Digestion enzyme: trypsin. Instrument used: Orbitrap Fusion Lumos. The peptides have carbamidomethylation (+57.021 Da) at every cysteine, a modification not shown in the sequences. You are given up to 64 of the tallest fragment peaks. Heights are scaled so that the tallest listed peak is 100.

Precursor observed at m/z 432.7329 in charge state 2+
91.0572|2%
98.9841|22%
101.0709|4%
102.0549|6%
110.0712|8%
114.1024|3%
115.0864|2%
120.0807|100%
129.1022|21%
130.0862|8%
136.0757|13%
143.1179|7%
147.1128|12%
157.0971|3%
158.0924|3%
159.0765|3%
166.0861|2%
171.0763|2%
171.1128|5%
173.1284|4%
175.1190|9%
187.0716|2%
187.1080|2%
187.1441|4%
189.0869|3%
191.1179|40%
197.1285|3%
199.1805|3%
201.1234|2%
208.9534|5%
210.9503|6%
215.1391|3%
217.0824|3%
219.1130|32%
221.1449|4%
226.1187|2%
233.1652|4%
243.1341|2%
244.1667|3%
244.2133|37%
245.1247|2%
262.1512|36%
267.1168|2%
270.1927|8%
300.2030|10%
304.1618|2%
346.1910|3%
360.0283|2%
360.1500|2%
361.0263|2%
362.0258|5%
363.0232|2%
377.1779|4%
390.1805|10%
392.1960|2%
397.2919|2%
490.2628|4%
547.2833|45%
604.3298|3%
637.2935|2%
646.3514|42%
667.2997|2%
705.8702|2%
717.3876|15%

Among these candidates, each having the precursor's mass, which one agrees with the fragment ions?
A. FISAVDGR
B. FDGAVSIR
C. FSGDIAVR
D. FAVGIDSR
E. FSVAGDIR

Best fit: D

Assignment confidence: 99%
Ion assignments: 175.1190 (y1); 262.1512 (y2); 377.1779 (y3); 490.2628 (y4); 547.2833 (y5); 646.3514 (y6); 717.3876 (y7); 219.1130 (b2); 158.0924 (y1-NH3); 245.1247 (y2-NH3); 360.1500 (y3-NH3); 191.1179 (a2); 129.1022 (int VG-CO); 143.1179 (int AV-CO); 157.0971 (int VG); 171.1128 (int AV); 120.0807 (F immonium)